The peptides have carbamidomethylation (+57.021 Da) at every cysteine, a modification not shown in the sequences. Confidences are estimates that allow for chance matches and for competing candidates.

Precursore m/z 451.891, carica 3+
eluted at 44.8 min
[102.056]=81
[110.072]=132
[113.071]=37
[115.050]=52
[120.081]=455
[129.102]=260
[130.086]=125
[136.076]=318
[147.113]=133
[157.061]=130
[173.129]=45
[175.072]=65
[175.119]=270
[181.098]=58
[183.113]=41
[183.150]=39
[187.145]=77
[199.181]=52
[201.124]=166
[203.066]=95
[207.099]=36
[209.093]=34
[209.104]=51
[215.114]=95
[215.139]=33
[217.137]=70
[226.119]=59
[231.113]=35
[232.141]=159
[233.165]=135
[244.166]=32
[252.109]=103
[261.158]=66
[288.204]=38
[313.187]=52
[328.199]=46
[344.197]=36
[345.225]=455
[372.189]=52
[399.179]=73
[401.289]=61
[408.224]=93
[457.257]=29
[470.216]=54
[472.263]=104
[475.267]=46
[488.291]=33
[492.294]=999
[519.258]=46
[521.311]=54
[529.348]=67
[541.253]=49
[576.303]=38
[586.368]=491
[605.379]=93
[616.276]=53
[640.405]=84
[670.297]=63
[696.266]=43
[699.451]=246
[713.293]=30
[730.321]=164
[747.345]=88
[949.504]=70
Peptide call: NHFAAEYIFNK
Assignment confidence: near certain
Also possible: none
PTMs: none
Bonds covered: 9 of 10
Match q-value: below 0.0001
Source protein: Aldehyde-alcohol dehydrogenase (adhE, A0A0B7H3C5)
Location: 69-79
Stretches of unproven order: N1-H2
Peak labels:
102.056 → imm. E
110.072 → imm. H
120.081 → imm. F
129.102 → y1-18
130.086 → y1-17
136.076 → imm. Y
147.113 → y1
252.109 → b2
261.158 → y2
399.179 → b3
408.224 → y3
470.216 → b4
521.311 → y4
541.253 → b5
670.297 → b6
Likely interfering peptide: NKEFNNLFIGR, charge 3, m/z 451.24; its peaks: y1 175.119, y2 232.141, y3 345.225, b3 372.189, y4 492.294, b4 519.258, y5 605.379, b6 747.345

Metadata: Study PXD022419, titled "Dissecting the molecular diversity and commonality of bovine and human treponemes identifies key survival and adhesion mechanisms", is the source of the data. Sample details: organism: Treponema phagedenis; material: cell pellet. Proteolytic enzyme: trypsin. The peptides were measured on Q Exactive.